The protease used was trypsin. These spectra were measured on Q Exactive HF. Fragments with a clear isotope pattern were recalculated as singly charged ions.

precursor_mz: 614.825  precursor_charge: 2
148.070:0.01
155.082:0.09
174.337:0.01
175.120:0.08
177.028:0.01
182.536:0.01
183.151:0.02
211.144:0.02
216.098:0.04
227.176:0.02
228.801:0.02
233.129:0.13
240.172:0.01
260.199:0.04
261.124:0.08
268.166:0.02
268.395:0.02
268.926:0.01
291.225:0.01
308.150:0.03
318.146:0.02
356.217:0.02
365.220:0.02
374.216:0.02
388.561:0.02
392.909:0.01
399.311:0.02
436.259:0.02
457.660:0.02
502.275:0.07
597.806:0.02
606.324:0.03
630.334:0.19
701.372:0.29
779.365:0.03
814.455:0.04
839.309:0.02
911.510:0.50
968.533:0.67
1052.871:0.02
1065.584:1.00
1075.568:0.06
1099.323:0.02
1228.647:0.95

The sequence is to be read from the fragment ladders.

Charge 2+ and m/z 614.825 put the neutral mass of the precursor at 1227.635 Da.

The y ions, taken from the C-terminus, build up from water plus a proton (19.018):
y1 175.120: +156.102 = R
y3 374.216: +199.096 = a gap that may be A + Q (this step gives no order)
y4 502.275: +128.059 = Q
y5 630.334: +128.059 = Q
y6 701.372: +71.038 = A
y7 814.455: +113.083 = L/I
y8 911.510: +97.055 = P
y9 968.533: +57.023 = G
y10 1065.584: +97.051 = P
Spacing between the final y ion and MH+: 163.06 = Y

b series (read from the N-terminus; start 1.007, a proton):
b2 261.124: +260.117 = a gap that may be L/I + M(+15.99), or P + Y (this step gives no order)
b3 318.146: +57.022 = G

Combined: YPGPLAQQ<gap 199.096>R. These steps give only the mass of each gap. I and L are not distinguished.

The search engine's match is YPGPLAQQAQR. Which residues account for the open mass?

AQ accounts for the 199.096 gap (calc. 199.096).
Calculated mass 1227.636 Da; observed 1227.635 Da.

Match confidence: secure
Annotation: 175.120 is y1+, 374.216 is y3+, 502.275 is y4+, 630.334 is y5+, 701.372 is y6+, 814.455 is y7+, 911.510 is y8+, 968.533 is y9+, 1065.584 is y10+, 261.124 is b2+, 318.146 is b3+, 233.129 is a2+, 1228.647 is precursor+, 155.082 is int PG, 183.151 is int PL-CO, 211.144 is int PL, 268.166 is int GPL, 365.220 is int PGPL, 436.259 is int PGPLA